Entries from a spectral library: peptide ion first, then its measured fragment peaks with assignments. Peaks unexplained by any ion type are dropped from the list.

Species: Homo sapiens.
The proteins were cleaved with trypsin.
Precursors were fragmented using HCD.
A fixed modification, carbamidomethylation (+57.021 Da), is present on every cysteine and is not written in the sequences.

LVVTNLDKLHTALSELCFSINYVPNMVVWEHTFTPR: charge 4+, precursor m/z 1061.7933
- 120.081	6 [immonium F]
- 133.043	10 [immonium C(cam)]
- 136.075	11 [immonium Y]
- 175.119	6 [y1]
- 185.165	30 [a2]
- 201.123	6 [internal-VT]
- 212.103	6 [internal-PN]
- 213.160	36 [b2]
- 250.119	10 [internal-NY-CO]
- 272.172	9 [y2]
- 278.114	8 [internal-NY]
- 312.229	6 [b3]
- 315.166	11 [internal-VTN]
- 343.143	19 [internal-PNM]
- 377.182	10 [internal-NYV]
- 391.198	8 [internal-INY]
- 395.139	6 [internal-CFS]
- 442.211	15 [internal-VPNM]
- 478.229	7 [internal-SINY]
- 520.287	7 [y4]
- 541.279	7 [internal-PNMVV]
- 586.795	6 [y9++]
- 621.336	9 [y5]
- 709.922	8 [b13++]
- 744.432	7 [b14-H2O++]
- 758.391	16 [y6]
- 798.889	6 [y13-NH3++]
- 807.397	27 [y13++]
- 817.957	9 [b15++]
- 818.453	14 [b15++ iso1]
- 856.930	8 [y14++]
- 887.438	16 [y7]
- 954.510	9 [b17++]
- 1073.516	32 [y8]
- 1172.583	24 [y9]
- 1185.127	12 [b21++]
- 1271.641	10 [y10]
- 1516.729	6 [y12]
- 1517.725	9 [y12 iso1]
- 1596.763	9 [y13-NH3]
- 1613.787	100 [y13]
- 1712.846	10 [y14]
Reliability: confident, 99%

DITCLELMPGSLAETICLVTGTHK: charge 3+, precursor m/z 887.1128
- 201.123	35 [a2]
- 215.137	4 [internal-IT]
- 224.103	5 [internal-PGS-H2O]
- 229.118	26 [b2]
- 242.113	11 [internal-PGS]
- 243.133	12 [internal-LE]
- 246.125	10 [internal-CL-CO]
- 262.085	16 [internal-TC]
- 274.121	7 [internal-CL]
- 312.154	4 [b3-H2O]
- 330.164	6 [b3]
- 355.198	4 [internal-PGSL]
- 356.215	11 [internal-LEL]
- 375.167	12 [internal-ITC]
- 403.162	13 [internal-CLE]
- 426.233	5 [internal-PGSLA]
- 442.238	13 [y4]
- 504.211	6 [internal-TCLE]
- 543.290	21 [y5]
- 555.278	14 [internal-PGSLAE]
- 642.359	5 [y6]
- 714.309	5 [b6-H2O]
- 732.313	10 [b6]
- 755.440	6 [y7]
- 833.433	5 [y16-H2O++]
- 833.935	15 [y16-NH3++]
- 842.439	71 [y16++]
- 842.940	100 [y16++ iso1]
- 907.957	26 [y17++]
- 915.474	25 [y8]
- 958.430	4 [b8-H2O]
- 976.453	5 [b8]
- 1028.563	12 [y9]
- 1129.606	20 [y10]
- 1258.640	15 [y11]
- 1259.639	16 [y11 iso1]
- 1329.681	20 [y12]
- 1683.886	27 [y16]
Reliability: confident, 99%

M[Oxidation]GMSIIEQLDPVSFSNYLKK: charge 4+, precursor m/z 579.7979
- 120.081	18 [immonium F]
- 129.103	18 [y1-H2O]
- 147.113	12 [y1]
- 169.134	53 [internal-PV-CO]
- 185.092	10 [internal-DP-CO]
- 197.129	31 [internal-PV]
- 205.065	31 [b2]
- 213.087	9 [internal-DP]
- 240.098	37 [internal-EQ-H2O]
- 243.134	5 [internal-IE]
- 258.109	20 [internal-EQ]
- 275.209	15 [y2]
- 284.161	16 [internal-PVS]
- 308.109	14 [a3]
- 312.155	9 [internal-DPV]
- 336.104	61 [b3]
- 405.126	30 [b4-H2O]
- 423.135	17 [b4]
- 472.224	14 [b5-CH4SO]
- 493.772	5 [y8++]
- 508.226	9 [a5]
- 518.207	32 [b5-H2O]
- 536.218	30 [b5]
- 582.827	5 [y10-H2O++]
- 585.306	11 [b6-CH4SO]
- 591.831	94 [y10++]
- 649.340	27 [y11++]
- 649.840	27 [y11++ iso1]
- 705.891	11 [y12++]
- 752.434	31 [y6]
- 760.912	17 [y13-H2O++]
- 761.408	30 [y13-NH3++]
- 769.917	9 [y13++]
- 825.429	10 [y14-H2O++]
- 899.501	22 [y7]
- 986.532	100 [y8]
- 1085.601	20 [y9]
- 1182.657	47 [y10]
- 1297.686	16 [y11]
Reliability: confident, 98%

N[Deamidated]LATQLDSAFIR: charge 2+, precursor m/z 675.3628
- 120.082	22 [immonium F]
- 173.093	9 [internal-AT]
- 175.120	19 [y1]
- 201.125	76 [a2]
- 212.104	4 [internal-TQ-H2O]
- 229.120	72 [b2]
- 230.115	19 [internal-TQ]
- 283.142	9 [internal-ATQ-H2O]
- 288.206	7 [y2]
- 300.157	27 [b3]
- 301.153	7 [internal-ATQ]
- 383.194	9 [b4-H2O]
- 401.206	9 [b4]
- 435.274	12 [y3]
- 466.258	10 [y8-H2O++]
- 506.313	10 [y4]
- 511.256	14 [b5-H2O]
- 517.276	27 [y9-NH3++]
- 552.298	18 [y10-H2O++]
- 593.344	53 [y5]
- 708.371	78 [y6]
- 821.457	100 [y7]
- 931.514	5 [y8-H2O]
- 932.494	13 [y8-NH3]
- 949.516	63 [y8]
- 1032.553	4 [y9-H2O]
- 1050.565	61 [y9]
- 1103.598	6 [y10-H2O]
- 1121.602	38 [y10]
Reliability: confident, 99%